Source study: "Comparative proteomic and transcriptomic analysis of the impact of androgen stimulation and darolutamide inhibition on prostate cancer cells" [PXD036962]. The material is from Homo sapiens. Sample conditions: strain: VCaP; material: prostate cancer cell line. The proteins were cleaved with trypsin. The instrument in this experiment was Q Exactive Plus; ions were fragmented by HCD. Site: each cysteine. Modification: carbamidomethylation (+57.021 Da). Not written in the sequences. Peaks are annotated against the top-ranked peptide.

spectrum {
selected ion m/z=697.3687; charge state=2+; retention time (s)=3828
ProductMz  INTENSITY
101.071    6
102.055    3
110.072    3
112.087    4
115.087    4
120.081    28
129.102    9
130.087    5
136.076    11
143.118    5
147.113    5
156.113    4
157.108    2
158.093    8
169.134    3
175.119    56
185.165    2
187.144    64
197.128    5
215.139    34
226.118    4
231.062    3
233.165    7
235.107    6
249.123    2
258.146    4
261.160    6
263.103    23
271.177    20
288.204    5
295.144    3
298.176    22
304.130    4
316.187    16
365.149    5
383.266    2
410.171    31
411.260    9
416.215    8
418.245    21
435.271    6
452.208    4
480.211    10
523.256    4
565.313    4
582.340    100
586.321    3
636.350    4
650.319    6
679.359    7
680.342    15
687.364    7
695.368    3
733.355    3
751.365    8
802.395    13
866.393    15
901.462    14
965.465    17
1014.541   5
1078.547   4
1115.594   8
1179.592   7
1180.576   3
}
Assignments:
m/z 147.11: y1
m/z 480.21: y4
m/z 650.32: y6
m/z 751.37: y7
m/z 866.39: y8
m/z 965.47: y9
m/z 1078.55: y10
m/z 1179.59: y11
m/z 215.14: b2
m/z 316.19: b3
m/z 129.10: y1-H2O
m/z 130.09: y1-NH3
m/z 258.15: y2-H2O
m/z 416.22: y4-CH4SO
m/z 586.32: y6-CH4SO
m/z 687.36: y7-CH4SO
m/z 733.36: y7-H2O
m/z 802.40: y8-CH4SO
m/z 901.46: y9-CH4SO
m/z 1014.54: y10-CH4SO
m/z 1115.59: y11-CH4SO
m/z 197.13: b2-H2O
m/z 298.18: b3-H2O
m/z 411.26: b4-H2O
m/z 187.14: a2
Peptide candidates: {"TLTIVDTGIGM(ox)T(fo)K": "uncertain", "TLTLVDTGIGM(ox)T(fo)K": "uncertain"}